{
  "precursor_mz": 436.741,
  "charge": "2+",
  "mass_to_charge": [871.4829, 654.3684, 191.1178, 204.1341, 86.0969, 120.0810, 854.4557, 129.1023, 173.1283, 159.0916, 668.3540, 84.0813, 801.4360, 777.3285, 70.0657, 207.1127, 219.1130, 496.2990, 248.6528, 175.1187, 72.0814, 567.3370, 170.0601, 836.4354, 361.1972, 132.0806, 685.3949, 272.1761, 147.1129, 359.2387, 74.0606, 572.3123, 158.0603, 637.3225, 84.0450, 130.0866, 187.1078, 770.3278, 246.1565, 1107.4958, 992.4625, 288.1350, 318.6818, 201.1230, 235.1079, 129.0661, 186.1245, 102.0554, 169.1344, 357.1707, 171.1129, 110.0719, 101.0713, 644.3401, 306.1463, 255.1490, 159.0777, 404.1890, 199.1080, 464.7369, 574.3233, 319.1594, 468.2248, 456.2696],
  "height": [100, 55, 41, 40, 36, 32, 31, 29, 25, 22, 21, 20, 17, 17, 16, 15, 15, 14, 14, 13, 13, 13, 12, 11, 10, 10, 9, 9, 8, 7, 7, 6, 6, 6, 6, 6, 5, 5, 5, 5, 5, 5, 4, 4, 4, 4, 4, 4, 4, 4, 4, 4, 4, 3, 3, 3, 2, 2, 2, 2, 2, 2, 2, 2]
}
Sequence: AFSAHLAR (secure, 99%)
Formula: C39H61N13O10
Explained intensity: 34%
Backbone bonds with an ion: 7 of 7
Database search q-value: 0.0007
Observed mass: 871.467 Da
Peak labels: 175.1187 y1 | 246.1565 y2 | 359.2387 y3 | 496.2990 y4 | 248.6528 y4++ | 567.3370 y5 | 654.3684 y6 | 801.4360 y7 | 219.1130 b2 | 306.1463 b3 | 318.6818 y6-H2O++ | 288.1350 b3-H2O | 191.1178 a2 | 86.0969 Imm-L/I | 110.0719 Imm-H | 120.0810 Imm-F

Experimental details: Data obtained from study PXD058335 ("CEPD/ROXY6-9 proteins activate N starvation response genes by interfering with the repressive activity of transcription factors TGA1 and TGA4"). The sample was prepared from Arabidopsis thaliana. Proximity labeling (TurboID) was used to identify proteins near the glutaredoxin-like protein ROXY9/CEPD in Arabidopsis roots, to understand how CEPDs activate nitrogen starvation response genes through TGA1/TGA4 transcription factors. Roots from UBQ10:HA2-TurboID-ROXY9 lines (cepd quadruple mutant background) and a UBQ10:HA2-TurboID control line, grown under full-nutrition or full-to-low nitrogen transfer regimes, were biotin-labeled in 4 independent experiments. Experimental condition: strain: Col-0; material: root; treatment: biotin 150 µM, 1 h; extract: streptavidin pull-down of biotinylated proteins. Proteolytic enzyme: trypsin. Recorded on Q Exactive HF. Fragment m/z values are singly charged equivalents where a charge could be assigned, and as recorded otherwise.